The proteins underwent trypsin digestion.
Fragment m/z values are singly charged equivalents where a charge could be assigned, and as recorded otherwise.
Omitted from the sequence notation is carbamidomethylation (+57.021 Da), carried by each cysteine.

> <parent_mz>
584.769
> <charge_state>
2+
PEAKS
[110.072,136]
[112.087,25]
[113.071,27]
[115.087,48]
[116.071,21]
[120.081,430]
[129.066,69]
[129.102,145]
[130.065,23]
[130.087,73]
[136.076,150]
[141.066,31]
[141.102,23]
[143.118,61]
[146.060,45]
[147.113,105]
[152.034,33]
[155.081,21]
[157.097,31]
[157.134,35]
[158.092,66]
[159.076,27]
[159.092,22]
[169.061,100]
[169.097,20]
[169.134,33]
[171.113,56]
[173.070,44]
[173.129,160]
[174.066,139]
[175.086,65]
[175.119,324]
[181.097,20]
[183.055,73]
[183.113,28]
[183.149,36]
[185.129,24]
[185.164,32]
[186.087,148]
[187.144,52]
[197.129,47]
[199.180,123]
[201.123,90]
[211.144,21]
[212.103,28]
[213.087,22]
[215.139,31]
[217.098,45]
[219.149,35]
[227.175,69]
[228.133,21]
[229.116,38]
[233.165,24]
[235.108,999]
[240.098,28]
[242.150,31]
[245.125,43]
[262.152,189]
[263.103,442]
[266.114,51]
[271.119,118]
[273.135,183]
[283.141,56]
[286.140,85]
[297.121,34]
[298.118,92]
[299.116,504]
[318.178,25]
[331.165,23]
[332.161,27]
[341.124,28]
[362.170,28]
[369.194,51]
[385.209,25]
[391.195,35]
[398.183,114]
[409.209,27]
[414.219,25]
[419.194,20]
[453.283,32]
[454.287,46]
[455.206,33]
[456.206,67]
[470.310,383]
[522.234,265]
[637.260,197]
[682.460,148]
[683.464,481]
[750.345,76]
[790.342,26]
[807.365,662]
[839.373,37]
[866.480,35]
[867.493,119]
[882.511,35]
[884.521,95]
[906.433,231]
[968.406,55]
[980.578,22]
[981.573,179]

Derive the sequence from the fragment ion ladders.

The precursor, m/z 584.769 with charge state 2+, has neutral mass 1167.523 Da.

In the y series, reading runs from the C-terminus and begins at water plus a proton (19.018):
y1 175.119: +156.101 = R
y2 262.152: +87.033 = S
y3 391.195: +129.043 = E
y4 522.234: +131.039 = M
y5 637.260: +115.026 = D
y6 750.345: +113.085 = L/I
y7 807.365: +57.020 = G
y8 906.433: +99.068 = V
From the last y ion to the whole peptide (MH+): 262.10 = a gap that may be D + F, or M + M (this step gives no order)

The b series goes from the N-terminus, and its starting value is a proton (1.007):
b2 263.103: +262.096 = a gap that may be D + F, or M + M (this step gives no order)
b3 362.170: +99.067 = V
b4 419.194: +57.024 = G

That gives (262.096 Da)VGLDMESR; these steps do not settle the rest. L = Leu or Ile.

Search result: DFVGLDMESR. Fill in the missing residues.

262.096: DF, 262.095 by calculation
Its calculated mass is 1167.523 Da, and the precursor gives 1167.523.

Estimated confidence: 0.99
Peak identities:
R-NH3 immonium: 112.09
F immonium: 120.08
y1-NH3: 158.09
y1: 175.12
a2: 235.11
y2-NH3: 245.13
y2: 262.15
b2: 263.10
int(GLD): 286.14
b3: 362.17
int(VGLD): 385.21
y3: 391.20
b4: 419.19
y4: 522.23
y5: 637.26
y6: 750.35
y7-NH3: 790.34
y7: 807.37
y8: 906.43